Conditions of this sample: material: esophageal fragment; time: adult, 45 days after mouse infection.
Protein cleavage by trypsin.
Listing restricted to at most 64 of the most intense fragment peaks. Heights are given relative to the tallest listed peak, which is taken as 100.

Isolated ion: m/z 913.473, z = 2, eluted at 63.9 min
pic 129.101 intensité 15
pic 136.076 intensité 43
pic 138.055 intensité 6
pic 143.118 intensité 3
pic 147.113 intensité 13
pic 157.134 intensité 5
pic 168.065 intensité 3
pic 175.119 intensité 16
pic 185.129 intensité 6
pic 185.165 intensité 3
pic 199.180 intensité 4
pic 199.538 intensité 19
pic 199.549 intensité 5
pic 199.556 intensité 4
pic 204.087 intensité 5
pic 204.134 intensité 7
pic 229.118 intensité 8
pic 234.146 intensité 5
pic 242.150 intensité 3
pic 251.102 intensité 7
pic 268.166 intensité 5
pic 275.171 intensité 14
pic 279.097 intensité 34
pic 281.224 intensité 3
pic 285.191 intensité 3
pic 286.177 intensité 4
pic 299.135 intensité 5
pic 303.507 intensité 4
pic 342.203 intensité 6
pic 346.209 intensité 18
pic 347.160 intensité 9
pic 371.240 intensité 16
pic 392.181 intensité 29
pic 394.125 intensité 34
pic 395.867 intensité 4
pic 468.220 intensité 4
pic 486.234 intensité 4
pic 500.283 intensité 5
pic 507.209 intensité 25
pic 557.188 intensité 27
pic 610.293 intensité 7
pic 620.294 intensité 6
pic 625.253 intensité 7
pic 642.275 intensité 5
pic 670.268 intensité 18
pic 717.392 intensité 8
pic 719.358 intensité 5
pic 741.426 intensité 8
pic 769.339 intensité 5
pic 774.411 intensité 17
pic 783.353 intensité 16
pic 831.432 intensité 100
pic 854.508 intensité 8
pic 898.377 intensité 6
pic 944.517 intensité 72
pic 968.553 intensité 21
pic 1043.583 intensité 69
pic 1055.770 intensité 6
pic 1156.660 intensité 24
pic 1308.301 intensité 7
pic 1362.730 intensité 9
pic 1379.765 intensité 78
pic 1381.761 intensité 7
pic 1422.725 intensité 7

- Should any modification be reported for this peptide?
  No.

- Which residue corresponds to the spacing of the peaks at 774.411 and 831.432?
  gap=57.021; residue=glycine (G); residue mass=57.021

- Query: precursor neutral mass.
  The value is 1824.931 Da, the product of (m/z − 1.00728) and 2.

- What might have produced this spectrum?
  * YDYDLIVIGGGSGGLAAGK [0.98]

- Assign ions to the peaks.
  y1-18 at 129.101; immonium Y at 136.076; y1 at 147.113; internal-LA-28 at 157.134; internal-LA at 185.129; y2 at 204.134; internal-DL at 229.118; internal-GLA at 242.150; a2 at 251.102; y3 at 275.171; b2 at 279.097; internal-DLI at 342.203; y4 at 346.209; internal-YDL at 392.181; internal-DYD at 394.125; internal-DYDL at 507.209; b4 at 557.188; a5 at 642.275; b5 at 670.268; y9 at 717.392; y10 at 774.411; b6 at 783.353; y11 at 831.432; y12 at 944.517; y13 at 1043.583; y14 at 1156.660

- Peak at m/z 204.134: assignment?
  What appears at m/z 204.134 is y2, namely the last 2 residues (GK), charge 1+.

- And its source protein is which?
  thioredoxin-disulfide reductase (NADPH) (A0A3Q0KFL1), residues 140 to 158; number of other genes with the same peptide: 3.

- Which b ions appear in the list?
  b2, b4, b5 and b6.